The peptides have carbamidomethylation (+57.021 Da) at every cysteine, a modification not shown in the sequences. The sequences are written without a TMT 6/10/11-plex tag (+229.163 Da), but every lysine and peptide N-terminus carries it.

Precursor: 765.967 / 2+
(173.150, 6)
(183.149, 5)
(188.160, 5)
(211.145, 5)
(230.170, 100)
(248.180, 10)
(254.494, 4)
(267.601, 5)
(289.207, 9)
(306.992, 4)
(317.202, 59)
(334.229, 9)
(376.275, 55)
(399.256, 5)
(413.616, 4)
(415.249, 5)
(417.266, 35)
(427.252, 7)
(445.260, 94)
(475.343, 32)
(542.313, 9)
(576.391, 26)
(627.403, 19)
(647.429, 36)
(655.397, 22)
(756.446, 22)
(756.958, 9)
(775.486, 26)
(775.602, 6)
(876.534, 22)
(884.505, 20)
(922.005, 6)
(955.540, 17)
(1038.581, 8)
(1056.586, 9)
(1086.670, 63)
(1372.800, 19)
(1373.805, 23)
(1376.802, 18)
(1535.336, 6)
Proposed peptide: SQPLTQATVK
Reliability: confident, 99%
Modifications: only the fixed ones | Monoisotopic mass: 1529.9183 Da | Intensity explained: 84% | Cleavages seen: 9 of 9 | Protein: Dolichyl-diphosphooligosaccharide--protein glycosyltransferase subunit 2 (RPN2, P04844) | Location: 297-306 | Protein's organism: Homo sapiens | Measured neutral mass: 1529.919 Da
Marked peaks:
intact tag	230.170
b2	445.260
y8	1086.670
b1	317.202
y1	376.275
y4	647.429
a2	417.266
y2	475.343
y5	775.486
y3	576.391
b5	756.446
y6	876.534
b4	655.397
b6	884.505
a4	627.403
b7	955.540
parent-H2O++	756.958
b3	542.313
a1	289.207
b8	1056.586
b8-H2O	1038.581
b2-H2O	427.252
int PL	211.145
int PL-CO	183.149

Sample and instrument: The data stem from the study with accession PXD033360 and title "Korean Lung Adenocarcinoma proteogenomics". The sample derives from Homo sapiens. Conditions of this sample: material: lung tissue; clinical group: never-smoker lung adenocarcinoma without EGFR or ALK alteration; extract: tryptic peptides, high-pH reversed-phase fraction, global proteome; fraction: 4. Enzyme used for proteolysis: trypsin. Instrument used: Q Exactive. Fragmentation used: HCD.